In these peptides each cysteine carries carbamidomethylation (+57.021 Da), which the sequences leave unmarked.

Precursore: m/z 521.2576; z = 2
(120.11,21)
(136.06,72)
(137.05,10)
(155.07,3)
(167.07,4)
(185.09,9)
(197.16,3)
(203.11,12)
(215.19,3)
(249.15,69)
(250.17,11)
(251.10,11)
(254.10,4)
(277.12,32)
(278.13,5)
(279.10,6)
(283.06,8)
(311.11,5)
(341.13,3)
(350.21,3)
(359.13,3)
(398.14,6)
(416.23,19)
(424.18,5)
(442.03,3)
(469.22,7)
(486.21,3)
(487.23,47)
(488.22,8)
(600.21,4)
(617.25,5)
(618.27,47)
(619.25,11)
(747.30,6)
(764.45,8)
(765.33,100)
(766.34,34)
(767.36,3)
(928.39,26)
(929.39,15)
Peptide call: IYFMAGSSR[Label:13C(6)15N(4)]
Confidence: 99%
Modifications: a heavy SILAC label on R9
Calculated monoisotopic mass: 1040.4989 Da
Explained intensity: 84%
Observed mass: 1040.501 Da
Residues the ladder does not order: none
Fragment assignments: 120.11 = immonium F | 136.06 = immonium Y | 167.07 = y1-18 | 185.09 = y1 | 249.15 = a2 | 254.10 = y2-18 | 277.12 = b2 | 341.13 = y3-18 | 359.13 = y3 | 398.14 = y4-18 | 416.23 = y4 | 424.18 = b3 | 469.22 = y5-18 | 487.23 = y5 | 488.22 = y5+i | 600.21 = y6-18 | 618.27 = y6 | 619.25 = y6+i | 747.30 = y7-18 | 765.33 = y7 | 766.34 = y7+i | 928.39 = y8 | 929.39 = y8+i

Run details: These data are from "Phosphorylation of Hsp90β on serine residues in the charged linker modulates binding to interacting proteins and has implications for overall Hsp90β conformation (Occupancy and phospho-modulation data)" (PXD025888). The sample derives from Homo sapiens. The instrument was Orbitrap Fusion. MS2 resolution: low (0.5 m/z tolerance).